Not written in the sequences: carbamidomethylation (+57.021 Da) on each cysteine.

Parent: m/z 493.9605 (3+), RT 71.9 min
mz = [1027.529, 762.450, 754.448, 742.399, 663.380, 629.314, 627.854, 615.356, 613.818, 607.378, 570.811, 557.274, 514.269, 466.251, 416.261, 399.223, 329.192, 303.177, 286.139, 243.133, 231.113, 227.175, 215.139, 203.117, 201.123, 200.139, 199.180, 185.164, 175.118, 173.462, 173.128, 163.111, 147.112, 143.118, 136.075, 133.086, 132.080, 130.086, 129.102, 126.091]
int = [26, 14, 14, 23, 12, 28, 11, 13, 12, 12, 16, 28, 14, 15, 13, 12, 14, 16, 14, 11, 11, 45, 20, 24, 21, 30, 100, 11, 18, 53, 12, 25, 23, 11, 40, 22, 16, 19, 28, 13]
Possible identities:
1) LLLLGDILYHGPR, probability 0.20
2) LLLLGDLLYHGPR, probability 0.20
3) LIILGDILYHGPR, probability 0.20
4) LILLGDLLYHGPR, probability 0.20
These differ only by I and L, which have the same mass.
Observed mass: 1478.860 Da
Annotated peaks for the first candidate:
175.118,y1+
329.192,y3+
466.251,y4+
629.314,y5+
742.399,y6+
1027.529,y9+
514.269,y9++
570.811,y10++
227.175,b2+
607.378,b6-H2O+
199.180,a2+
286.139,int. LGD
399.223,int. LLGD
136.075,Imm-Y

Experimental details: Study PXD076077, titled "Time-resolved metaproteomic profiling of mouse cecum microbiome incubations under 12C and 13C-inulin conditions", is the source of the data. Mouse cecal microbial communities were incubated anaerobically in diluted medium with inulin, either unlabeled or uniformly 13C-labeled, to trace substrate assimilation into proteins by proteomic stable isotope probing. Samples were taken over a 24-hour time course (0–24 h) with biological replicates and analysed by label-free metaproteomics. Enzyme: trypsin. These are HCD spectra acquired on Orbitrap Fusion.